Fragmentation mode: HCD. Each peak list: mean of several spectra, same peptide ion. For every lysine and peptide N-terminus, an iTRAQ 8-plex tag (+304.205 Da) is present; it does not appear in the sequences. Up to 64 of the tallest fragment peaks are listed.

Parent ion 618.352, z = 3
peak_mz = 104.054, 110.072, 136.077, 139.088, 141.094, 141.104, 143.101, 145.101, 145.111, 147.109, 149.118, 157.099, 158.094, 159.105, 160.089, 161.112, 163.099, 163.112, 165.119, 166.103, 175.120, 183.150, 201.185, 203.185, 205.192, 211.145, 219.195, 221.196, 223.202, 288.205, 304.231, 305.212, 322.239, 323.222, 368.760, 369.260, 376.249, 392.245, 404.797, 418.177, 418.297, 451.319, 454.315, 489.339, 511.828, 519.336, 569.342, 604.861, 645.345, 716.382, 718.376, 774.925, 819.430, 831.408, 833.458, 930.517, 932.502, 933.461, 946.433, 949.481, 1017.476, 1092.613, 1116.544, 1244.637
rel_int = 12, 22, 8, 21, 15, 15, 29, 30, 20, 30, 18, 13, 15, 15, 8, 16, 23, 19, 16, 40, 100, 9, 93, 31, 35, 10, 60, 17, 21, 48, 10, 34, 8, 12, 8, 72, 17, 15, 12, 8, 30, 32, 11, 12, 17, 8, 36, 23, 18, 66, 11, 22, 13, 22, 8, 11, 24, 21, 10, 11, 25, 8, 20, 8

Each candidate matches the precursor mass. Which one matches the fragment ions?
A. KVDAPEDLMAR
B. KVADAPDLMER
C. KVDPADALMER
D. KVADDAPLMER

Answer: D

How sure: 99%
Fragment matches: y1 at 175.12 | b1(2+) at 369.26 | y6 at 716.38 | b5(2+) at 569.34 | intact tag at 305.21 | y9 at 1017.48 | b6(2+) at 604.86 | y7 at 831.41 | y10 at 1116.54 | y5 at 645.35 | b4(2+) at 511.83 | y1-NH3 at 158.09 | immonium M at 104.05 | b3(2+) at 454.32 | y8 at 946.43 | y3-NH3 at 418.18